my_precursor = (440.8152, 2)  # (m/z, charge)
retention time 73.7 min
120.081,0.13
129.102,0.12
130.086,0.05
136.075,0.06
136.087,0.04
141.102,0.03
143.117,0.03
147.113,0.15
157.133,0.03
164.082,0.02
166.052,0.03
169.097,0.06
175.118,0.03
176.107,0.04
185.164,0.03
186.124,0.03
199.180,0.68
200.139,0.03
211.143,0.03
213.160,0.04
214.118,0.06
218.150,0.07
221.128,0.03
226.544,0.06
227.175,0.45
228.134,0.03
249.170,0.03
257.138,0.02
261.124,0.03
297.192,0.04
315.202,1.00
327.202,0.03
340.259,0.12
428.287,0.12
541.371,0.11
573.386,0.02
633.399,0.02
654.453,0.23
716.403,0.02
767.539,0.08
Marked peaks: 147.113 = y1 +K, 218.150 = y2 +A, 315.202 = y3 +P, 428.287 = y4 +I, 541.371 = y5 +L, 654.453 = y6 +L, 767.539 = y7 +L, 227.175 = b2 +IL, 340.259 = b3 +L, 129.102 = y1-H2O, 130.086 = y1-NH3, 200.139 = y2-H2O, 297.192 = y3-H2O, 199.180 = a2, 141.102 = internal-PA-CO, 169.097 = internal-PA, 211.143 = internal-IP
Putative peptide: ILLLIPAK
Confidence: 0.99
Molecular formula: C44H81N9O9 | Calculated monoisotopic mass: 879.6157 Da | Precursor error: +0.1 ppm | Share of listed intensity explained: 79% | Backbone bonds with an ion: 7 of 7 | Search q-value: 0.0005 | Source protein: Diguanylate cyclase (GGDEF) domain-containing protein (Ferpe_0784, H9UBK8) | Position in protein: 1047-1054 | Species: Fervidobacterium pennivorans

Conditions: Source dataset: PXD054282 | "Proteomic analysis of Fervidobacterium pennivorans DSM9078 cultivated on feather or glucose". The sample is from Fervidobacterium pennivorans DSM 9078. Conditions of this sample: strain: DSM 9078; genome: CP003260. The sample was digested using trypsin. Data acquired on Orbitrap Exploris 480.